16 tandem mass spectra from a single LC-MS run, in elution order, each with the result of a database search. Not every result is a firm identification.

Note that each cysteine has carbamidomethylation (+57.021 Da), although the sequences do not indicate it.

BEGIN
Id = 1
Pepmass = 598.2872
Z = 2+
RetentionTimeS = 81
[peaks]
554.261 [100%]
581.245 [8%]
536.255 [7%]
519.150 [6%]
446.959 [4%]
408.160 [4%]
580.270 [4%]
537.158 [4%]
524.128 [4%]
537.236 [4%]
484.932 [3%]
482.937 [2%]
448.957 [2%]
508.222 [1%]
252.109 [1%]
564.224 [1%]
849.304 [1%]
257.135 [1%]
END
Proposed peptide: no peptide assigned

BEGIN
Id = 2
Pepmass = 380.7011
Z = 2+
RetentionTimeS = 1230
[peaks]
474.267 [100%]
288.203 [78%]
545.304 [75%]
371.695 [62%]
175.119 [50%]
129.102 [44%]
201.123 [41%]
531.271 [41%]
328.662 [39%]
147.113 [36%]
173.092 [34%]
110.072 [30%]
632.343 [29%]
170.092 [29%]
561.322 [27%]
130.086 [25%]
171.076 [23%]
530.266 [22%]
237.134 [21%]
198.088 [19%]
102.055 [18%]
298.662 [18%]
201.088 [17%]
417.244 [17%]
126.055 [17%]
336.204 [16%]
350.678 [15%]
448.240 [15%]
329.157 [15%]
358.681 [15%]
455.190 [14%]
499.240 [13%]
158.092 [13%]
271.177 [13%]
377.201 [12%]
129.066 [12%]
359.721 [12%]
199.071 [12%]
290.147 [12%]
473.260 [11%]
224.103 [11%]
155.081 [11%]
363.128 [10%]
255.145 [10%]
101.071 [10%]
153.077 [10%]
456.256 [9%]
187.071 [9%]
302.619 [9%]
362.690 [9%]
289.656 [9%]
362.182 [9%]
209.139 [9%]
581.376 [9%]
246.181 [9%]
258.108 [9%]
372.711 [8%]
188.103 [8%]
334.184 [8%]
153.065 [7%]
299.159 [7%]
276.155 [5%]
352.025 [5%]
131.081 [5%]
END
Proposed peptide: QSAGELR [0.98]
Monoisotopic mass: 759.3875 Da; Precursor mass error: +0.2 ppm; Residues whose order the peaks leave open: Q1-S2
Fragment ions:
175.12: y1 +R
288.20: y2 +L
417.24: y3 +E
474.27: y4 +G
545.30: y5 +A
158.09: y1-NH3
271.18: y2-NH3
456.26: y4-H2O
198.09: b2-H2O
199.07: b2-NH3
455.19: b5-H2O
101.07: a1
188.10: a2
371.70: parent-H2O++
258.11: int AGE
102.06: immonium E

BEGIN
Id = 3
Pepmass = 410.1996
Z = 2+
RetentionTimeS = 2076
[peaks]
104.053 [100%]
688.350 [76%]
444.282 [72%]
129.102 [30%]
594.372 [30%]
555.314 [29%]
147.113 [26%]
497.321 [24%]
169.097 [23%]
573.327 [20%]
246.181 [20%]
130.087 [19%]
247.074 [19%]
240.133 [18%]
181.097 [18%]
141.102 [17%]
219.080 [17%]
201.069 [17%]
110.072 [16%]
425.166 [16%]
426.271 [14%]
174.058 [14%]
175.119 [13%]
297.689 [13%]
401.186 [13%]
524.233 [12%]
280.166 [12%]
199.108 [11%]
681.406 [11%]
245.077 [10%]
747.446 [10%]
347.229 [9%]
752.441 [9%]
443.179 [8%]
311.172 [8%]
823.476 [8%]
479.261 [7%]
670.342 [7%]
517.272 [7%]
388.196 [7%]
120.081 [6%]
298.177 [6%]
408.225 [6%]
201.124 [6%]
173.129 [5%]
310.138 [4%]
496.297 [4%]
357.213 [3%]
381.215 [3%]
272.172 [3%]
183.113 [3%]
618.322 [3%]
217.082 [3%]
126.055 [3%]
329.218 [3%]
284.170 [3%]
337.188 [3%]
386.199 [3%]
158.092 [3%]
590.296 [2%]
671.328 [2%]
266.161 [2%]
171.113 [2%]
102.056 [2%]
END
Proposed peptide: MDEPTVK [0.98]
Monoisotopic mass: 818.3844 Da; Precursor mass error: +0.3 ppm; Residues whose order the peaks leave open: none
Fragment ions:
147.11: y1 +K
246.18: y2 +V
347.23: y3 +T
444.28: y4 +P
573.33: y5 +E
688.35: y6 +D
247.07: b2 +MD
129.10: y1-H2O
130.09: y1-NH3
329.22: y3-H2O
426.27: y4-H2O
555.31: y5-H2O
670.34: y6-H2O
671.33: y6-NH3
219.08: a2
171.11: int PT-CO
173.13: int TV-CO
181.10: int PT-H2O
183.11: int TV-H2O
199.11: int PT
201.12: int TV
217.08: int DE-CO
245.08: int DE
280.17: int PTV-H2O
298.18: int PTV
443.18: int DEPT
102.06: immonium E
104.05: immonium M

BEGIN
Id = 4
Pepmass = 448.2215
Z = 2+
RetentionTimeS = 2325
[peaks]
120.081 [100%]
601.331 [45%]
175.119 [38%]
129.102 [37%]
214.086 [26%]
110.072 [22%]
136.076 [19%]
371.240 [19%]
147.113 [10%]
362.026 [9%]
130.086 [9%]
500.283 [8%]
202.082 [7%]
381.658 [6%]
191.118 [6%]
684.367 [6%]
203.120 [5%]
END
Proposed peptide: unassigned

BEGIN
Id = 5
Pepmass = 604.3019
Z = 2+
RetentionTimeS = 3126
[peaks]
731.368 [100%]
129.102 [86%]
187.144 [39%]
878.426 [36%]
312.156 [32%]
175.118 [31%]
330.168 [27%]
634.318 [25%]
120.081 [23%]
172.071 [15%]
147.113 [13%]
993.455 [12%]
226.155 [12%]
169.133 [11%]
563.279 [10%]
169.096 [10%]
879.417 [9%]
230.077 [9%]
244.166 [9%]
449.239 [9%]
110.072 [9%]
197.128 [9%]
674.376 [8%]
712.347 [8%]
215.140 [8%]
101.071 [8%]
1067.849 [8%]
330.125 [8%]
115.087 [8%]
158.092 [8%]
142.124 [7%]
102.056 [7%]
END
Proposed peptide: no confident match

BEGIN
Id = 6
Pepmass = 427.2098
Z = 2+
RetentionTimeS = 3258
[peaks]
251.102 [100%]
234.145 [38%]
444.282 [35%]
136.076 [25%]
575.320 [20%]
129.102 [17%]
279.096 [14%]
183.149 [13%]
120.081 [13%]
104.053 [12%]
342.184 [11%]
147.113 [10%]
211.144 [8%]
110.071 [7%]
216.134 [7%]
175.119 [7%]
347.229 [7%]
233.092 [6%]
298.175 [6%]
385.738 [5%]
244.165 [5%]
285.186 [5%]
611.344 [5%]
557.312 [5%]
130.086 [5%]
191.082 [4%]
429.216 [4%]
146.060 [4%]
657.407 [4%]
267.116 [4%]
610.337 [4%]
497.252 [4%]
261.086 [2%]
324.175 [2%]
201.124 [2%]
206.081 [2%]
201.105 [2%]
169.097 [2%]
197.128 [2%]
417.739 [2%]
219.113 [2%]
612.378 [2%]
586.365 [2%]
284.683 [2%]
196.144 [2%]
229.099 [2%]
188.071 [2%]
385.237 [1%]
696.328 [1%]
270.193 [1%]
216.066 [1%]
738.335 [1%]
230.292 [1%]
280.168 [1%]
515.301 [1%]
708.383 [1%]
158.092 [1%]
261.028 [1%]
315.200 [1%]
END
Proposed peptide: not identified

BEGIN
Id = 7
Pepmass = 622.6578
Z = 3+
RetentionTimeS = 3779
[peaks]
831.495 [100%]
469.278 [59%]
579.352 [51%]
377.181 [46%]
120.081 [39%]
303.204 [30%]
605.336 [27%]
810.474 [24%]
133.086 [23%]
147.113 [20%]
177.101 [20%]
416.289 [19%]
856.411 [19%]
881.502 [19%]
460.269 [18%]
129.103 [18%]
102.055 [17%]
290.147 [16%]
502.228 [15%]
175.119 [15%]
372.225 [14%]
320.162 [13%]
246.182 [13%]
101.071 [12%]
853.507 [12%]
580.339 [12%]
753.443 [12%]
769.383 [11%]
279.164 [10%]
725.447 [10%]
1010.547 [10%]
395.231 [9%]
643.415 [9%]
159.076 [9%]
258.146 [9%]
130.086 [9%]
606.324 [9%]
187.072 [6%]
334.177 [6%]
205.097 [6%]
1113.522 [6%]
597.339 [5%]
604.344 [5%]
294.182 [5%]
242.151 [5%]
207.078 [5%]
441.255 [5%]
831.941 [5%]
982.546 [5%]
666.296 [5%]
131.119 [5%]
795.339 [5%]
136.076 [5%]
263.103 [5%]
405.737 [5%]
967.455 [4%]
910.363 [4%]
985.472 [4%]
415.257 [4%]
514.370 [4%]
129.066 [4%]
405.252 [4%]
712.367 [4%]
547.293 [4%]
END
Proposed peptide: no reliable match

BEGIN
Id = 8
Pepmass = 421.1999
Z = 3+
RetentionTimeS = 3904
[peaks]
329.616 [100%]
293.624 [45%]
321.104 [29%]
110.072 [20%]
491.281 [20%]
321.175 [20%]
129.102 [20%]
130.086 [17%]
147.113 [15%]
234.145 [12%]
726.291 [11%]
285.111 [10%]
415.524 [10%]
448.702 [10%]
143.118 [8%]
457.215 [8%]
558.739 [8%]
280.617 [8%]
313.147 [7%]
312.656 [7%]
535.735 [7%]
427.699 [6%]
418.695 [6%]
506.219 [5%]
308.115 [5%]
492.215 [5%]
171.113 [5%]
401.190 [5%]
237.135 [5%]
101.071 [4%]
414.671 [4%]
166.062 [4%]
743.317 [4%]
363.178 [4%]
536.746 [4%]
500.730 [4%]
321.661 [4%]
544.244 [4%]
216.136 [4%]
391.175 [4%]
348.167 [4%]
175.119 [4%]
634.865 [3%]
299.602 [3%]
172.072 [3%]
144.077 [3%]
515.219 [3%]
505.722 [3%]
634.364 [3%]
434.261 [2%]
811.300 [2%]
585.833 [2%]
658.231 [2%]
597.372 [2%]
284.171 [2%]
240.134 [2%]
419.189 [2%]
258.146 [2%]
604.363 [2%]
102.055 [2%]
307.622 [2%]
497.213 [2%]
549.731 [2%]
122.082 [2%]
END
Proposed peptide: not identified

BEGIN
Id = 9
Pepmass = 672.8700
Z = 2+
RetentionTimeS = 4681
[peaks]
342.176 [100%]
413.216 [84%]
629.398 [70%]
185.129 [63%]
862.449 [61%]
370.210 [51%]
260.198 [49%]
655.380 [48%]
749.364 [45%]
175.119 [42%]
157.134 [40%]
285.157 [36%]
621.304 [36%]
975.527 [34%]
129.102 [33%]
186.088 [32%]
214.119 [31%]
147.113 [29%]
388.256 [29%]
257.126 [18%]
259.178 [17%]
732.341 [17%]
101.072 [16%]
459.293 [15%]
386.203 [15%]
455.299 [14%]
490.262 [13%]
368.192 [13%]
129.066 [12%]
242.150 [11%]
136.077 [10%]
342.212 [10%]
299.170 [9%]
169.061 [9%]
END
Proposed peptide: LAGQIIQMSQQK [0.99]
Monoisotopic mass: 1343.7231 Da; Precursor mass error: +1.7 ppm; Residues whose order the peaks leave open: L1-A2, S9-Q11
Fragment ions:
147.11: y1 +K
490.26: y4 +SQQ
621.30: y5 +M
749.36: y6 +Q
862.45: y7 +I
975.53: y8 +I
185.13: b2 +LA
242.15: b3 +G
370.21: b4 +Q
129.10: y1-H2O
386.20: y3-NH3
732.34: y6-NH3
157.13: a2
342.21: a4
257.13: int AGQ
299.17: int GQI
101.07: immonium Q

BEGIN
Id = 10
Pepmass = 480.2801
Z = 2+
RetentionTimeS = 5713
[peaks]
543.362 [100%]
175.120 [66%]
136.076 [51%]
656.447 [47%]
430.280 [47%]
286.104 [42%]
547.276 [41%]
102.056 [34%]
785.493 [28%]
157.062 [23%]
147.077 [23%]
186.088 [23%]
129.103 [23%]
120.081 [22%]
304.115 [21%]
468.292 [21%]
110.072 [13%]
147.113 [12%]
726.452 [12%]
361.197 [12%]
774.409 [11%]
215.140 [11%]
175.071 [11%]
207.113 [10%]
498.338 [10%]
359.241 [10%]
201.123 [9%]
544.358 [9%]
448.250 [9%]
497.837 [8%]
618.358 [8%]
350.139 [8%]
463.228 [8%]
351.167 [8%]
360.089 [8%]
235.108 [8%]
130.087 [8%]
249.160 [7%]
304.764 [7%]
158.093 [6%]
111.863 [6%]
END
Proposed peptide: unassigned

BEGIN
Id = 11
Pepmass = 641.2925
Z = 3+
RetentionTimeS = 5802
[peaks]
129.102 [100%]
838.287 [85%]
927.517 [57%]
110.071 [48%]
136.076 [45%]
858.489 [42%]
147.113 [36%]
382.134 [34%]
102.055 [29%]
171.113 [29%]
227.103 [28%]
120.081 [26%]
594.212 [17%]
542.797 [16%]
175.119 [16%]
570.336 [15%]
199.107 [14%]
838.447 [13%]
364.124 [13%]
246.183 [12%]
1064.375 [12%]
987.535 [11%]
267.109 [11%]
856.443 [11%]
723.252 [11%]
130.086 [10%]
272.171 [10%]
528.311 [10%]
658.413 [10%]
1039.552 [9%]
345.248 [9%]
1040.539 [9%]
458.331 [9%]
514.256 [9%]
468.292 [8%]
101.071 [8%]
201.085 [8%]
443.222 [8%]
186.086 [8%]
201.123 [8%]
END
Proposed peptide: unidentified

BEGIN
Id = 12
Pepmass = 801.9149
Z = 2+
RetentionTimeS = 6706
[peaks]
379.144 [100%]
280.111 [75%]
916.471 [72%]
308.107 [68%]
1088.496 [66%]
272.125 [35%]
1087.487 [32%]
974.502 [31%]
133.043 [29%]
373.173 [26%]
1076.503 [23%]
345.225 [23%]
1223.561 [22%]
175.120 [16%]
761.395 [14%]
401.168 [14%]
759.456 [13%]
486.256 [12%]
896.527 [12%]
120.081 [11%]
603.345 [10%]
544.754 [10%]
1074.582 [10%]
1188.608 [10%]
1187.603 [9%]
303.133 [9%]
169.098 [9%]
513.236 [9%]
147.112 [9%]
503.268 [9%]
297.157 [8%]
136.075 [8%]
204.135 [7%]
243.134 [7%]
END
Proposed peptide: unknown

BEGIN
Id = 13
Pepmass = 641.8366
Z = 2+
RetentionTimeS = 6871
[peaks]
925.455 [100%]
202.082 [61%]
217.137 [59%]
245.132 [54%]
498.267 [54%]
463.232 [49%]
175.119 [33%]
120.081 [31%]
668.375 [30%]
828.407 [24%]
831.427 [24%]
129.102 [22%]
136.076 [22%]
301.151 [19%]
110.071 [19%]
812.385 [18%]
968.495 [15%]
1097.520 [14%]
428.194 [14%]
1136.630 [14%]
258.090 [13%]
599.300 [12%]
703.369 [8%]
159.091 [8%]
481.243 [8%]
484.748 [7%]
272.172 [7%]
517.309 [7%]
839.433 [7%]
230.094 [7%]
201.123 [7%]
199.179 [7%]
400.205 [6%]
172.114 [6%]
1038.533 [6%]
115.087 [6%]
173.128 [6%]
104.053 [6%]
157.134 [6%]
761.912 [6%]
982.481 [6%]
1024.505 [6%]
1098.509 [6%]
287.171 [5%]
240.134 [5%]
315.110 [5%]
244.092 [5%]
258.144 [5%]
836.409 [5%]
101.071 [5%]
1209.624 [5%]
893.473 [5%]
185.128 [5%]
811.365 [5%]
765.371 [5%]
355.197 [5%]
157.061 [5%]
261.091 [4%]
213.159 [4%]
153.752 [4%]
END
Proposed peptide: MLLPCGLPPER [0.95]
Monoisotopic mass: 1281.6573 Da; Precursor mass error: +1.0 ppm; Residues whose order the peaks leave open: M1-L2, G6-L7, P8-E10
Fragment ions:
175.12: y1 +R
498.27: y4 +PPE
668.38: y6 +GL
828.41: y7 +C
925.46: y8 +P
463.23: y8++
1038.53: y9 +L
245.13: b2 +ML
481.24: y4-NH3
217.14: a2
230.09: int PC-CO
258.09: int PC
315.11: int PCG
428.19: int LPCG
104.05: immonium M

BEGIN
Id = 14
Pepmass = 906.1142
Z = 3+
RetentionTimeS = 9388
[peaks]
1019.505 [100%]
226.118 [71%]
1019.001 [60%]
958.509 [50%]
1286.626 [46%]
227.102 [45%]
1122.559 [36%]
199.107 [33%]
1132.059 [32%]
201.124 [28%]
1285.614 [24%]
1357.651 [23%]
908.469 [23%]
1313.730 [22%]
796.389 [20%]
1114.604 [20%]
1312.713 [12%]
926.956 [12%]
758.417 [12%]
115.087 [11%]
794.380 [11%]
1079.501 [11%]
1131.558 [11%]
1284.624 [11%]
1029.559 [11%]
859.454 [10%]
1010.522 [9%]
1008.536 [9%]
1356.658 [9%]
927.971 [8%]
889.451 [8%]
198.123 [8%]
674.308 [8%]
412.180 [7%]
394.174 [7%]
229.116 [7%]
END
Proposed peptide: unassigned

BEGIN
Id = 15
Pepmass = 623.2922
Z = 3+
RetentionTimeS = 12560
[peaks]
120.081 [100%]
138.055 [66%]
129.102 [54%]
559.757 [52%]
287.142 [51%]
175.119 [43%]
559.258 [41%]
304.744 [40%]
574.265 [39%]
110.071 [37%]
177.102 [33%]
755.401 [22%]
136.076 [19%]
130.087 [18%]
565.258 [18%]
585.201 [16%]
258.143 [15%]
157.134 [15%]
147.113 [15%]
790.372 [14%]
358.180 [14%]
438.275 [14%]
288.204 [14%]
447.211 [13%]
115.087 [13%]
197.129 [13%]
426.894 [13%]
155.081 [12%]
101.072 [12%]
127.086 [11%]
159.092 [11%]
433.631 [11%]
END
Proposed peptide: not identified

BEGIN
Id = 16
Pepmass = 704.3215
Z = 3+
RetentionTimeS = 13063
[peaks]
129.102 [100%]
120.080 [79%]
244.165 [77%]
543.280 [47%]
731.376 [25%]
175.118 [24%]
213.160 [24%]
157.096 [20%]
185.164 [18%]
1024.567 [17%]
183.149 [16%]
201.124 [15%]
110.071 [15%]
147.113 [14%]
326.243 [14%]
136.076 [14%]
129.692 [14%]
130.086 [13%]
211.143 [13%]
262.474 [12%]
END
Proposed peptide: no peptide assigned

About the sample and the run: Protein digestion was performed with trypsin. The mass spectrometer was Q Exactive.